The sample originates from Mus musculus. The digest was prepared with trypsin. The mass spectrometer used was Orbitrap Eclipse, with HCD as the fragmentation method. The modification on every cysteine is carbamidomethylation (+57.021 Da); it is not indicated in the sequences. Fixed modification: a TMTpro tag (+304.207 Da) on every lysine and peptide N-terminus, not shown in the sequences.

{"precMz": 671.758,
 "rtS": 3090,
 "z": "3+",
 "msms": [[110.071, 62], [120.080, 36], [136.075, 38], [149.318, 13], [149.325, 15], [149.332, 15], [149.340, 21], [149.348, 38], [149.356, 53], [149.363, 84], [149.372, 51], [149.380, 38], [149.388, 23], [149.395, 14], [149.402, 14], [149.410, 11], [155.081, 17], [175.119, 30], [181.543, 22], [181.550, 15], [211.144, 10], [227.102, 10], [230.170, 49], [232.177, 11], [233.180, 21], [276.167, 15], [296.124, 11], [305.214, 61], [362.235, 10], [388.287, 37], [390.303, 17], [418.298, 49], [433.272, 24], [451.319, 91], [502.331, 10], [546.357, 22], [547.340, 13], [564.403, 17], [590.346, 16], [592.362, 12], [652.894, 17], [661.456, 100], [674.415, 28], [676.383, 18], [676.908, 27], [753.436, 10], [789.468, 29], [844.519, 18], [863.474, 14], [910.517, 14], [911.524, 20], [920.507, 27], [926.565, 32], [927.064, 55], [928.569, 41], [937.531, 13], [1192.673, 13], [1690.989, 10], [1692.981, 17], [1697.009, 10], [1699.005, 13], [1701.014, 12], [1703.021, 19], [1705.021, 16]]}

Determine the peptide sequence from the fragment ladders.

The precursor ion at m/z 671.758 carries charge 3+, so its neutral mass is 2012.252 Da.

y ladder from the C-terminus, baseline water + proton = 19.018:
y1 451.319: +432.301 = K(+304.21)
y2 564.403: +113.084 = L/I
y3 661.456: +97.053 = P
MH+ exceeds the last y ion by 1351.80, corresponding to an unread stretch

b ions read from the N-terminal end; the starting point is a proton (1.007):
b1 418.298: +417.291 = L/I with the terminal +304.21
b2 547.340: +129.042 = E
b3 676.383: +129.043 = E
b4 789.468: +113.085 = L/I
b5 920.507: +131.039 = M

The complement of y 661.456 lies 432.30 from b 920.507: K(+304.21)

We match the spectrum to LEELMKPLK, calculated mass 2012.253 Da. Note that the steps do not separate L from I.

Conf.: 99%
Annotation:
305.214,intact tag
390.303,a1
418.298,b1
451.319,y1
547.340,b2
564.403,y2
661.456,y3
676.383,b3
676.908,b6²⁺
789.468,b4
920.507,b5